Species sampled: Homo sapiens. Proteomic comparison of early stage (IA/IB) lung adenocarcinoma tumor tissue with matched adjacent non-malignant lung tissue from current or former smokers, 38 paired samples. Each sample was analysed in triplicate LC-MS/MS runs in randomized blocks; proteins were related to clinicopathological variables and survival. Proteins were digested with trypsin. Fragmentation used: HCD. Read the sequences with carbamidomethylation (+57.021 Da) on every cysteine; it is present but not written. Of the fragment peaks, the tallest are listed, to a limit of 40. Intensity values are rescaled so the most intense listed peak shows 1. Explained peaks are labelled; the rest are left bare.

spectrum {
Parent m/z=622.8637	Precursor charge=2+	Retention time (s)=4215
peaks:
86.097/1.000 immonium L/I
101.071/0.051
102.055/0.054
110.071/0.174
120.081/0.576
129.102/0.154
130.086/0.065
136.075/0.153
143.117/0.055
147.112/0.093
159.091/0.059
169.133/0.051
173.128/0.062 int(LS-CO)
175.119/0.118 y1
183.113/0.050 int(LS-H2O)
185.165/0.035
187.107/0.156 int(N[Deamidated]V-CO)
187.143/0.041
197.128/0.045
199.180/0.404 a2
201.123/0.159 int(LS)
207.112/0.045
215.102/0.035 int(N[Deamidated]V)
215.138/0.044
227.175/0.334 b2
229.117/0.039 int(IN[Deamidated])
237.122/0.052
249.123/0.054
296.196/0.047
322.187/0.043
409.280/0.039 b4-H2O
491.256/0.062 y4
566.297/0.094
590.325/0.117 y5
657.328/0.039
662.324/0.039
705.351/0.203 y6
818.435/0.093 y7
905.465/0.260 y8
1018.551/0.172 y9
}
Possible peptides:
1. LLLSIN[Deamidated]VTNTR | 99%
Formula: C54H97N15O18
Precursor error: -0.6 ppm
Share of listed intensity explained: 62%
Backbone bonds with an ion: 7 of 10
Residues the ladder does not order: T8-T10